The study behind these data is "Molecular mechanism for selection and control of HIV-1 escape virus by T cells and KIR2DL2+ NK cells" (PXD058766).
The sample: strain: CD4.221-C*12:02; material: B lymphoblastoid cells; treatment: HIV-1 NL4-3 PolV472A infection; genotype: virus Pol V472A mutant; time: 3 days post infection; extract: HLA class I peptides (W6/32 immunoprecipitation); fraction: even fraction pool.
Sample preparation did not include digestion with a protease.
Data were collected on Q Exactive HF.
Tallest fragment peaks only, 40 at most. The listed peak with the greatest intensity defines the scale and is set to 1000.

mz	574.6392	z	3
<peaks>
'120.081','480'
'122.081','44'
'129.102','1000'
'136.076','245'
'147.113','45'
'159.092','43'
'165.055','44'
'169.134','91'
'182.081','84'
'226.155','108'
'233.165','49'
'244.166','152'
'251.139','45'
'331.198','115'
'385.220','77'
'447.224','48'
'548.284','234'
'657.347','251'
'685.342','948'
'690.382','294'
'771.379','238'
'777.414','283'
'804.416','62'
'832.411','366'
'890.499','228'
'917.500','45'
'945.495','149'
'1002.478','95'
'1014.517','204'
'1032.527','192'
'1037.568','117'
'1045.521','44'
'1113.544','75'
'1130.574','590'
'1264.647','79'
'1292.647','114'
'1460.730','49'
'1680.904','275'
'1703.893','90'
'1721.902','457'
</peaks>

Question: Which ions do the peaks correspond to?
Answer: 129.10 (y1-H2O+) | 685.34 (b5+) | 120.08 (b2-NH3++) | 1721.90 (prec+) | 832.41 (b6+) | 690.38 (y6+) | 777.41 (y7+) | 657.35 (a5+) | 136.08 (Imm-Y) | 548.28 (b4+) | 890.50 (y8+) | 1014.52 (b8-H2O+) | 1032.53 (b8+) | 244.17 (y2+) | 945.50 (b7+) | 1037.57 (y9+) | 331.20 (y3+) | 1292.65 (b10+) | 226.16 (y2-H2O+) | 1264.65 (a10+) | 385.22 (b3+) | 804.42 (a6+) | 1460.73 (b12-H2O+) | 447.22 (SPYV internal) | 917.50 (a7+) | 147.11 (y1+)

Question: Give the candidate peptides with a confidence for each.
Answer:
1. RVEYHFLSPYVSPK: almost certain

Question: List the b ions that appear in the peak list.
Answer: b3, b4, b5, b6, b7, b8 and b10.

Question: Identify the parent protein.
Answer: Transferrin receptor protein 1 (TFRC, P02786, Homo sapiens), residues 680 to 693.

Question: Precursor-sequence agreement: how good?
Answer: The calculated value is m/z 574.6385, and the resulting error is +1.2 ppm.